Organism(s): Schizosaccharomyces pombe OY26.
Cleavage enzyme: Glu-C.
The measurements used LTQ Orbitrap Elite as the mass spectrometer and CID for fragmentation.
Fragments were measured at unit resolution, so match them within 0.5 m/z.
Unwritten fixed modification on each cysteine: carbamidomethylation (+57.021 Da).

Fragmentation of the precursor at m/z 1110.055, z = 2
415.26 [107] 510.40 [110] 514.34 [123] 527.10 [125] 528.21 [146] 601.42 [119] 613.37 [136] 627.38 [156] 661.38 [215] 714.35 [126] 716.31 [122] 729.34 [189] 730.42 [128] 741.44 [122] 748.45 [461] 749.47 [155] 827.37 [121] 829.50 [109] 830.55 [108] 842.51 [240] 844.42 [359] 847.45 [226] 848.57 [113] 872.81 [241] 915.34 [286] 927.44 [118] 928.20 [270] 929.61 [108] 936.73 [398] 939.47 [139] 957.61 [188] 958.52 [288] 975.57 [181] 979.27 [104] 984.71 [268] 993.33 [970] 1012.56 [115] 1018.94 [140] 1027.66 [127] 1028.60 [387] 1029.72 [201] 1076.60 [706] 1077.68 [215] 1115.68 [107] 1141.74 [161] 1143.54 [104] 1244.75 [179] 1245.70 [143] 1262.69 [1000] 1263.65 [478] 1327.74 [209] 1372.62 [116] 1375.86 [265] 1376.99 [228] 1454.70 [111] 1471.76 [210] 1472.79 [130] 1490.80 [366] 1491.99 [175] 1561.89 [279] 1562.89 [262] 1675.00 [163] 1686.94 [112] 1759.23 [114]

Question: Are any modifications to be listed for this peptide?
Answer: No, none to report.

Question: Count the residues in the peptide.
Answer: 20 residues long.

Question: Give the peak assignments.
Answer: 661.38 y6+, 748.45 y7+ +S, 847.45 y8+ +V, 975.57 y9+ +Q, 1076.60 y10+ +T, 1262.69 y11+ +W, 1375.86 y12+ +I, 1490.80 y13+ +D, 1561.89 y14+ +A, 1675.00 y15+ +I, 729.34 b7+, 844.42 b8+ +D, 957.61 b9+ +I, 1143.54 b10+ +W, 1372.62 b12+ +TQ, 1471.76 b13+ +V, 1686.94 b15+ +SK, 936.73 b17++ +AN, 993.33 b18++ +I, 829.50 y8-H2O+, 958.52 y9-NH3+, 528.21 b5-NH3+, 827.37 b8-NH3+, 939.47 b9-H2O+, 1454.70 b13-NH3+, 929.61 a9+, 1244.75 b11+ or y11-H2O+, 749.47 y7+ 13C, 848.57 y8+ 13C, 1077.68 y10+ 13C, 1263.65 y11+ 13C, 1376.99 y12+ 13C, 1491.99 y13+ 13C, 1562.89 y14+ 13C

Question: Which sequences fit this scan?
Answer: LQGMDIADIWTQVSKANISE - 99%